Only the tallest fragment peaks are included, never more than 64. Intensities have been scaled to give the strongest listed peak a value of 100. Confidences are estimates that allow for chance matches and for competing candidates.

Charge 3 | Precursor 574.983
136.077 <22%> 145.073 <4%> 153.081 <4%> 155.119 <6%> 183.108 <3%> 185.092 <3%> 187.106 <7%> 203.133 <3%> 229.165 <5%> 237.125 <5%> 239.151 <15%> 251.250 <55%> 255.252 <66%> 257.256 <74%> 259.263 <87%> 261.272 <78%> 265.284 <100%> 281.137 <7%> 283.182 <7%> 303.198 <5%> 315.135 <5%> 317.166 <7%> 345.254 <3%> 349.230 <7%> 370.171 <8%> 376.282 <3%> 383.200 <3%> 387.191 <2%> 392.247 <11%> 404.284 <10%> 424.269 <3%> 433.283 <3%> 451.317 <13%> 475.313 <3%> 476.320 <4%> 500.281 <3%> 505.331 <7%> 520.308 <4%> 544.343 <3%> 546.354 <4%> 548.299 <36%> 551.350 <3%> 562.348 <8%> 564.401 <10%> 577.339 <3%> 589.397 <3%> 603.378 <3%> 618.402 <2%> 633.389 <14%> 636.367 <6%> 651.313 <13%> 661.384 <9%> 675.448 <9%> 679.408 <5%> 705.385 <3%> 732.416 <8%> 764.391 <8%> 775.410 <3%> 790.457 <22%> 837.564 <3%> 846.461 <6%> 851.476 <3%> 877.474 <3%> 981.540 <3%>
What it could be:
1) [TMTpro]-DAGIANILTYPDR	near certain, 99%
Modified residues: a TMTpro tag on the N-terminus
Molecular formula: C70[13C]7H124N18[15N]2O24
Calculated monoisotopic mass: 1721.9273 Da
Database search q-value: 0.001
Observed mass: 1721.927 Da
Residues the ladder does not order: D1-G3, T9-Y10, P11-R13
Peak annotations: 136.077: Y immonium; 370.171: y3-NH3; 387.191: y3; 392.247: a1; 520.308: a3; 548.299: b3; 633.389: a4; 651.313: y5; 661.384: b4; 732.416: b5; 764.391: y6; 846.461: b6; 877.474: y7

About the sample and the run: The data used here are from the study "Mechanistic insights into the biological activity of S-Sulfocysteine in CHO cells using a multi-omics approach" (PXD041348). The sample originates from Cricetulus griseus. Recorded for this sample: run type: fraction series; strain: CHO-K1 GS; material: cells; extract: tryptic peptides, high pH reversed-phase fraction; fraction: fraction 3. The protease used was trypsin. The mass spectrometer was timsTOF Pro.